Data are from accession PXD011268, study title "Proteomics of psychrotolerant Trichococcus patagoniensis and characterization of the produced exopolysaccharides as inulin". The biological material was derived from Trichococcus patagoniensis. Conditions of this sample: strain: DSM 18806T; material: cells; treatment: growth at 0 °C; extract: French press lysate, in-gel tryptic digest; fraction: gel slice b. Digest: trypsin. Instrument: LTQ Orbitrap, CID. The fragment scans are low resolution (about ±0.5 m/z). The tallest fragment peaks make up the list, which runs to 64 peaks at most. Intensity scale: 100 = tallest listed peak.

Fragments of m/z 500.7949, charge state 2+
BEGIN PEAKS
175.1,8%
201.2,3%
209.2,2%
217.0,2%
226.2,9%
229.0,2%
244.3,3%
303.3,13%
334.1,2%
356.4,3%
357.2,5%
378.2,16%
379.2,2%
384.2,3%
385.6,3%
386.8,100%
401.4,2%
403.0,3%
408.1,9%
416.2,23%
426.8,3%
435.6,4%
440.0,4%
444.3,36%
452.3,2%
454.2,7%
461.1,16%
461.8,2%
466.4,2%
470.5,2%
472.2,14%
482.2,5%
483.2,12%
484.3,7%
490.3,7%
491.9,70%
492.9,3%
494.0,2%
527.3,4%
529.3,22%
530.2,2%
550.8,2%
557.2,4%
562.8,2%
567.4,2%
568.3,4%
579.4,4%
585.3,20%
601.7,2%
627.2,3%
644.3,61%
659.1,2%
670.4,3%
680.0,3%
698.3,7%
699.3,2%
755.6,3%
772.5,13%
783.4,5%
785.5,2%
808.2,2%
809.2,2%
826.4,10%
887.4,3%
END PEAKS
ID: LDKDIIQR
Confidence: near certain, 99%
Mods: none; Formula: C43H77N13O14; Calculated monoisotopic mass: 999.5713 Da; Observed mass: 999.575 Da; Residues whose order the peaks leave open: none
Peaks accounted for:
BEGIN PEAKS
175.1,8% = y1+
201.2,3% = ?
209.2,2% = ?
217.0,2% = ?
226.2,9% = ?
229.0,2% = b2+
244.3,3% = ?
303.3,13% = y2+
334.1,2% = ?
356.4,3% = ?
357.2,5% = b3+
378.2,16% = ?
379.2,2% = ?
384.2,3% = ?
385.6,3% = ?
386.8,100% = y6++
401.4,2% = ?
403.0,3% = ?
408.1,9% = ?
416.2,23% = y3+
426.8,3% = ?
435.6,4% = ?
440.0,4% = ?
444.3,36% = y7++
452.3,2% = ?
454.2,7% = b4-H2O+
461.1,16% = ?
461.8,2% = ?
466.4,2% = ?
470.5,2% = ?
472.2,14% = b4+
482.2,5% = ?
483.2,12% = ?
484.3,7% = ?
490.3,7% = ?
491.9,70% = parent-H2O++
492.9,3% = ?
494.0,2% = ?
527.3,4% = ?
529.3,22% = y4+
530.2,2% = y4+ isotope
550.8,2% = ?
557.2,4% = ?
562.8,2% = ?
567.4,2% = ?
568.3,4% = b5-NH3+
579.4,4% = ?
585.3,20% = b5+
601.7,2% = ?
627.2,3% = ?
644.3,61% = y5+
659.1,2% = ?
670.4,3% = a6+
680.0,3% = ?
698.3,7% = ?
699.3,2% = ?
755.6,3% = ?
772.5,13% = y6+
783.4,5% = ?
785.5,2% = ?
808.2,2% = ?
809.2,2% = ?
826.4,10% = b7+
887.4,3% = y7+
END PEAKS